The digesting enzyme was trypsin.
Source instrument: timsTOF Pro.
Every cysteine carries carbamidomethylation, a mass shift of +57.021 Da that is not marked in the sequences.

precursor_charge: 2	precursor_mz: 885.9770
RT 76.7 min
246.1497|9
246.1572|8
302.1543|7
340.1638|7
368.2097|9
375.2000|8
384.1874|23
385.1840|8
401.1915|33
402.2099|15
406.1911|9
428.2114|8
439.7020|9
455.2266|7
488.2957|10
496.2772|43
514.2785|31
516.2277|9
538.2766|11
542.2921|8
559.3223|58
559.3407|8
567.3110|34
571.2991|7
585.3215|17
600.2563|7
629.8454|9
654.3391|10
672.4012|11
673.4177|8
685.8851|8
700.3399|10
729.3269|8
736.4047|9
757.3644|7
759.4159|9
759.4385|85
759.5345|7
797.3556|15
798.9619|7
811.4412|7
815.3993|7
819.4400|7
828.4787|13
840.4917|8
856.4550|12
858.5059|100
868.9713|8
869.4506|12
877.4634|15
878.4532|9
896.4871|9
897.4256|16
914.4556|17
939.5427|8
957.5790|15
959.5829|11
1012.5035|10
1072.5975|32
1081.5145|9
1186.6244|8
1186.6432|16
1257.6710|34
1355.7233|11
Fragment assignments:
246.1572,y2
401.1915,b4
428.2114,internal NDVV
488.2957,y4
496.2772,b5-H2O
514.2785,b5
542.2921,y5-NH3
559.3223,y5
567.3110,b6-H2O
585.3215,b6
672.4012,y6
685.8851,y13(2+)
736.4047,y14(2+)
759.4385,y7
797.3556,b8-NH3
840.4917,y8-H2O
858.5059,y8
877.4634,parent-NH3(2+)
957.5790,y9
1012.5035,b10
1072.5975,y10
1186.6432,y11
1257.6710,y12
Candidate: GLETIANDVVSLAAK(carb)AR
Conf.: probable
Also possible: none
Modifications: carbamylation on K15; Chemical formula: C75H131N23O26; Precursor error: -13.6 ppm; Bonds covered: 12 of 16; Observed mass: 1769.939 Da